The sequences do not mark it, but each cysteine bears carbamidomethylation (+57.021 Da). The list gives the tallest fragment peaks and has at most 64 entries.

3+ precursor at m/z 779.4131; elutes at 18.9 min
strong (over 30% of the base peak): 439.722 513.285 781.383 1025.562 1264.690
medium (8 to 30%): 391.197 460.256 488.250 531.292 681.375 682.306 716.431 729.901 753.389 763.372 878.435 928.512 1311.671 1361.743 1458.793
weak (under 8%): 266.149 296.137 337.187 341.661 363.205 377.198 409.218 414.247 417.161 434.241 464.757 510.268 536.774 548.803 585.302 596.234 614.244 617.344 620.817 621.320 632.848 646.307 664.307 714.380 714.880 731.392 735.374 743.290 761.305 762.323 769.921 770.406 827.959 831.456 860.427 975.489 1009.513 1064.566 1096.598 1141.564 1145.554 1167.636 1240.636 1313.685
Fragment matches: 266.149 = int(PPA); 296.137 = b_3; 337.187 = int(PPAA); 341.661 = b_7^2; 363.205 = int(PPPA); 391.197 = b_8^2; 409.218 = b_4; 434.241 = int(PPPAA); 439.722 = b_9^2; 460.256 = int(PPPPA); 464.757 = y_8^2; 488.250 = b_10^2; 510.268 = b_5; 513.285 = y_9^2; 531.292 = int(PPPPAA); 536.774 = b_11^2; 548.803 = y_10^2; 585.302 = b_12^2; 620.817 = b_13^2; 621.320 = b_13^2 isotope; 632.848 = y_12^2; 664.307 = b_7-18; 681.375 = y_13^2; 716.431 = y_6; 729.901 = y_14^2; 753.389 = b_16^2; 763.372 = b_8-18; 769.921 = y_15-17^2; 781.383 = b_8; 827.959 = y_16^2; 831.456 = y_7; 878.435 = b_9; 928.512 = y_8; 975.489 = b_10; 1025.562 = y_9; 1064.566 = y_21^2; 1096.598 = y_10; 1167.636 = y_11; 1240.636 = b_13; 1264.690 = y_12; 1311.671 = b_14; 1361.743 = y_13; 1458.793 = y_14
Suggested sequence: HASLTGDVPPPPAAPPDVK(me)AEQK
Certainty: 0.55
Alternatives: HASLTGDVPPPPAAPPDVKAE(me)QK (prob. 0.15); HASLTGDVPPPPAAPPDVKAEQK(me) (prob. 0.05)

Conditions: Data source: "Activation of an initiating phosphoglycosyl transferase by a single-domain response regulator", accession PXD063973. Biological source: Myxococcus xanthus DK 1622. Conditions of this sample: strain: DK1622 background; material: cells. Proteolysis: trypsin. MS/MS on Orbitrap Exploris 480, fragmentation by HCD.